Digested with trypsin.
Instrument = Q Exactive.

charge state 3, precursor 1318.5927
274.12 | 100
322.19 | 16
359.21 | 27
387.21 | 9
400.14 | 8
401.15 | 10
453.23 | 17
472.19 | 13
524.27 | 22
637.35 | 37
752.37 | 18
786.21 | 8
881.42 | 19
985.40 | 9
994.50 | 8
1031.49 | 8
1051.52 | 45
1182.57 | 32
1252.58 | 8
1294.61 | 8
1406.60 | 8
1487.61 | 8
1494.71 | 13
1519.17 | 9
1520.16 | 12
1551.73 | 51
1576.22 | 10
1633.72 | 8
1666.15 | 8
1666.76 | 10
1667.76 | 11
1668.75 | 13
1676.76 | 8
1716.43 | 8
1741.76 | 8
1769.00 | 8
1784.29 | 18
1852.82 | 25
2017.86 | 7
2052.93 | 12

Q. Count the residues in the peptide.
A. Number of residues: 37.

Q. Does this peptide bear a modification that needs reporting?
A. Yes, this peptide carries carbamidomethylation on C12 and carbamidomethylation on C16.

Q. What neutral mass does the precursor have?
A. A neutral mass of 3952.756 Da follows from (m/z − 1.00728) × 3.

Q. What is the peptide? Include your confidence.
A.
- MAAISESNINLC[+57.0215]GSHC[+57.0215]GVSIGEDGPSQMGLEDLAMFR (99%)

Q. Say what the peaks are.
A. 322.19 y2 | 453.23 y3 | 524.27 y4 | 637.35 y5 | 752.37 y6 | 881.42 y7 | 994.50 y8 | 1051.52 y9 | 1182.57 y10 | 1494.71 y13 | 1551.73 y14 | 1666.76 y15 | 1852.82 y17 | 2052.93 y19 | 1519.17 y28^2 | 1784.29 y33^2 | 274.12 b3 | 387.21 b4 | 1031.49 b10 | 359.21 a4 | 1667.76 y15 iso1 | 1668.75 y15 iso2